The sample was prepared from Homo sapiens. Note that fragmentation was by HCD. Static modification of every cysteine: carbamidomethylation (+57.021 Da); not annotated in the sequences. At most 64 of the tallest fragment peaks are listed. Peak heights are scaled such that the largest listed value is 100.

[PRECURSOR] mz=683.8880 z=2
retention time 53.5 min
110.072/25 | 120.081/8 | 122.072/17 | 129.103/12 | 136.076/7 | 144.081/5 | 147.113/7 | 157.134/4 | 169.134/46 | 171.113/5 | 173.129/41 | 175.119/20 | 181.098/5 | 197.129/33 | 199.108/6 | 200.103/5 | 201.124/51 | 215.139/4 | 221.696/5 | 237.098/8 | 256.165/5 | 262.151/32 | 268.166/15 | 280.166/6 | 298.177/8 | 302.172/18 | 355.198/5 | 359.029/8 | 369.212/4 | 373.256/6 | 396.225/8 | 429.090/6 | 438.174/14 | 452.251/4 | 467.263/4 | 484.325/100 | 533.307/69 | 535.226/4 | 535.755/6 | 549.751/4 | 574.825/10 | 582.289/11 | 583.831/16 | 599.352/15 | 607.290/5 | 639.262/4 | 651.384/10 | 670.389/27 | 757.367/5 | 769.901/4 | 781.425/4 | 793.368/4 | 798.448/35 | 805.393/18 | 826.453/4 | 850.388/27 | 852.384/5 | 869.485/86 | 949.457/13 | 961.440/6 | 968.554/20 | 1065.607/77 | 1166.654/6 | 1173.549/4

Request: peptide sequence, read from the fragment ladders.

A precursor at m/z 683.8880 with charge 2+ means a neutral mass of 1365.761 Da.

y ladder from the C-terminus, baseline water + proton = 19.018:
y1 175.119: +156.101 = R
y? 484.325: +309.206 = a gap, not read here
y? 599.352: +115.027 = D
y? 670.389: +71.037 = A
y? 798.448: +128.059 = Q
y? 869.485: +71.037 = A
y? 968.554: +99.069 = V
y? 1065.607: +97.053 = P
y? 1166.654: +101.047 = T
Intact peptide (MH+) less the final y ion: 200.11 = possibly L/I + S, or T + V

The b ladder begins at 1.007 (a proton) and is read from the N-terminus:
b2 201.124: +200.117 = possibly L/I + S, or T + V
b3 302.172: +101.048 = T

Partial sequence: [200.117 Da]TPVAQAD[309.206 Da]R.

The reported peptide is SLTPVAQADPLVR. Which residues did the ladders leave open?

SL weighs 200.116, for the gap of 200.117.
PLV weighs 309.205, for the gap of 309.206.
The whole peptide comes to 1365.762 Da, against 1365.761 measured.

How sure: 99%
Annotation: 169.134 internal-PV-CO, 171.113 internal-VA, 173.129 a2, 175.119 y1, 181.098 internal-TP-H2O, 197.129 internal-PV, 199.108 internal-TP, 200.103 internal-AQ, 201.124 b2, 215.139 internal-LT, 268.166 internal-PVA, 280.166 internal-TPV-H2O, 298.177 internal-TPV, 302.172 b3, 369.212 internal-TPVA, 396.225 internal-PVAQ, 467.263 internal-PVAQA, 484.325 y4, 533.307 y10++, 574.825 y11-H2O++, 582.289 internal-PVAQAD, 583.831 y11++, 599.352 y5, 670.389 y6, 781.425 y7-NH3, 798.448 y7, 869.485 y8, 968.554 y9, 1065.607 y10, 1166.654 y11